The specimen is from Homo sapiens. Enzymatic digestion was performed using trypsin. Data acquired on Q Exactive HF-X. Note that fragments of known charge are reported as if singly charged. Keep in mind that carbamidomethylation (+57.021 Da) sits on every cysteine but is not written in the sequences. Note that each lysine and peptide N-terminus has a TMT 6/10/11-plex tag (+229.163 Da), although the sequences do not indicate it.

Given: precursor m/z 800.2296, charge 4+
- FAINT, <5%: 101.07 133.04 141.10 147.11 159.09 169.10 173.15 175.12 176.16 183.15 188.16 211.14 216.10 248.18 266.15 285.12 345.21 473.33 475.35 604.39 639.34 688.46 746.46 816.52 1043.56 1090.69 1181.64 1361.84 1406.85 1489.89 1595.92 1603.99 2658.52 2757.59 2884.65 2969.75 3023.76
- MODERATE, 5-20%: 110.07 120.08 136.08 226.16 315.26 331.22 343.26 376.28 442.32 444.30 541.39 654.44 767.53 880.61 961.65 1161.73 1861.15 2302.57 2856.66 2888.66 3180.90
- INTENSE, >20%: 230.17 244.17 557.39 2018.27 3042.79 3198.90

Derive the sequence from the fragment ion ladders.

Precursor m/z 800.2296 at 4+ works out to 3196.889 Da neutral mass.

y-ion ladder, read starting at the C-terminus, from H2O plus a proton (19.018):
y1 376.28: +357.26 = K(+229.16)
y2 475.35: +99.07 = V
y3 604.39: +129.04 = E
y4 961.65: +357.26 = K(+229.16)
y5 1090.69: +129.04 = E
y6 1161.73: +71.04 = A
y8 1361.84: +200.11 = a mass that would fit L/I + S, or T + V
y9 1489.89: +128.05 = Q
From: last y ion; to: whole peptide (MH+); difference: 1708.01 = a gap that this step does not resolve

In the b series, reading runs from the N-terminus and begins at a proton (1.007):
b1 343.26: +342.25 = L/I with the terminal +229.16
b2 442.32: +99.06 = V
b3 541.39: +99.07 = V
b4 688.46: +147.07 = F
b5 816.52: +128.06 = Q
b(n) 1181.64: +365.12 = a gap that this step does not resolve
b(n) 1595.92: +414.28 = a mass that would fit G + K(+229.16)

b 1595.92 plus y 1489.89 differs from the neutral mass plus two protons by 113.09 = L/I

These singly charged ions give only part of the sequence: LVVFQ[365.12 Da][414.28 Da]LQ[200.11 Da]AEKEVK. L is written for L/I.

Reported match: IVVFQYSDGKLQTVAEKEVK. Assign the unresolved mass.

YSD weighs 365.122, for the gap of 365.12.
GK(tmt) weighs 414.279, for the gap of 414.28.
TV weighs 200.116, for the gap of 200.11.
The whole peptide comes to 3196.888 Da, against 3196.889 measured.

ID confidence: secure
Peak identities: whole tag = 230.17, b1 = 343.26, b2 = 442.32, y1 = 376.28, b3 = 541.39, a1 = 315.26, F immonium = 120.08, Y immonium = 136.08, y4 = 961.65, y6 = 1161.73, b8 = 1181.64, b4 = 688.46, y2 = 475.35, b5 = 816.52, Q immonium = 101.07, y9 = 1489.89, y8 = 1361.84, b10 = 1595.92, y5 = 1090.69, y3 = 604.39